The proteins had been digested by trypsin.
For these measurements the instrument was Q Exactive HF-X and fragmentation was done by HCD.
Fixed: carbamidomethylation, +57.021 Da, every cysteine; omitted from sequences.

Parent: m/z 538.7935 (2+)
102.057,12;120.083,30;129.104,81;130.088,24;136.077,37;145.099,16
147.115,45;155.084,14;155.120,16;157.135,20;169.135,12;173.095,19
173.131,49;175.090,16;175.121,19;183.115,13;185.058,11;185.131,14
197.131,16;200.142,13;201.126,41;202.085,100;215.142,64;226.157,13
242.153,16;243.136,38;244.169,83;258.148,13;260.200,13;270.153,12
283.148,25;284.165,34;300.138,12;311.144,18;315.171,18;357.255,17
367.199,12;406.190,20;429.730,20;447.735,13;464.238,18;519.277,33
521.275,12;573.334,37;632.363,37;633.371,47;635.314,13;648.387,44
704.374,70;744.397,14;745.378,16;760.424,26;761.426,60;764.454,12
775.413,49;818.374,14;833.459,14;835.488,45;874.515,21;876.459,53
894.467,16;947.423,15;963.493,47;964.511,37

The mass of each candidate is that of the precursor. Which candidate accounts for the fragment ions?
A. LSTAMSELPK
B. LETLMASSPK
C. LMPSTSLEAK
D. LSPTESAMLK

A
b and y ions with a match: 9 for A, 5 for B, 2 for C and 5 for D.

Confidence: almost certain
Fragment assignments: immonium E at 102.057, y1-H2O+ at 129.104, y1-NH3+ at 130.088, y1+ at 147.115, a2+ at 173.131, b2-H2O+ at 183.115, b2+ at 201.126, y2-H2O+ at 226.157, y2+ at 244.169, b3-H2O+ at 284.165, y3+ at 357.255, y8-H2O++ at 429.730, y5+ at 573.334, y6+ at 704.374, y7+ at 775.413, y8+ at 876.459, y9+ at 963.493
Likely interfering peptide: SNIQLICAR, 2+, precursor 537.80. Ions: y1+ at 175.121, b2+ at 202.085, b3+ at 315.171, y3+ at 406.190, y4+ at 519.277, y5+ at 632.363, y6+ at 760.424